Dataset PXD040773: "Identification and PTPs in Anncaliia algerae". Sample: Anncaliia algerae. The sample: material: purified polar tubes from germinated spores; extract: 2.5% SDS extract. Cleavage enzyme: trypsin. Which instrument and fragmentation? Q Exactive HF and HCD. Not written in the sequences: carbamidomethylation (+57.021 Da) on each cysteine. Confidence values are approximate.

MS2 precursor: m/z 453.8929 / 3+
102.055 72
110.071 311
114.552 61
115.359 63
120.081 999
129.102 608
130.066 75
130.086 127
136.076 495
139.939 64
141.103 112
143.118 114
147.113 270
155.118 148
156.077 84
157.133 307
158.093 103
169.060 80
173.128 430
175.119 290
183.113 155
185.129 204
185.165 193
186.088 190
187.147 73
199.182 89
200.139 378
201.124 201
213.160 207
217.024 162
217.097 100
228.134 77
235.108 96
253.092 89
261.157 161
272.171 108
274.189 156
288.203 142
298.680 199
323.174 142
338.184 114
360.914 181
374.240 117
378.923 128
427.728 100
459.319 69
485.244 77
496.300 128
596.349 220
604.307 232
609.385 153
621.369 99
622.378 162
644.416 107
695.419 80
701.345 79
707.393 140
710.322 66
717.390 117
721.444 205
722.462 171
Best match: NIYDHLSNEVR
Chance of being right: 99%
Not ruled out: none close
Monoisotopic mass: 1358.6579 Da | Bonds covered: 7 of 10 | Source protein: ethanolamine-phosphate cytidylyltransferase (H312_03521, A0A059EW26) | Species: Anncaliia algerae | Order not fixed by the main ion series: N1-I2, S7-E9
What each peak is:
102.055 72 immonium E
110.071 311 immonium H
114.552 61 unknown
115.359 63 unknown
120.081 999 unknown
129.102 608 unknown
130.066 75 unknown
130.086 127 unknown
136.076 495 immonium Y
139.939 64 unknown
141.103 112 unknown
143.118 114 unknown
147.113 270 unknown
155.118 148 unknown
156.077 84 unknown
157.133 307 unknown
158.093 103 y1-NH3
169.060 80 unknown
173.128 430 unknown
175.119 290 y1
183.113 155 unknown
185.129 204 unknown
185.165 193 unknown
186.088 190 unknown
187.147 73 unknown
199.182 89 unknown
200.139 378 a2
201.124 201 unknown
213.160 207 unknown
217.024 162 unknown
217.097 100 unknown
228.134 77 b2
235.108 96 unknown
253.092 89 unknown
261.157 161 unknown
272.171 108 unknown
274.189 156 y2
288.203 142 unknown
298.680 199 unknown
323.174 142 unknown
338.184 114 int. HLS
360.914 181 unknown
374.240 117 unknown
378.923 128 unknown
427.728 100 y7++
459.319 69 unknown
485.244 77 y8++
496.300 128 unknown
596.349 220 unknown
604.307 232 y5
609.385 153 unknown
621.369 99 unknown
622.378 162 unknown
644.416 107 unknown
695.419 80 unknown
701.345 79 unknown
707.393 140 unknown
710.322 66 unknown
717.390 117 y6
721.444 205 unknown
722.462 171 unknown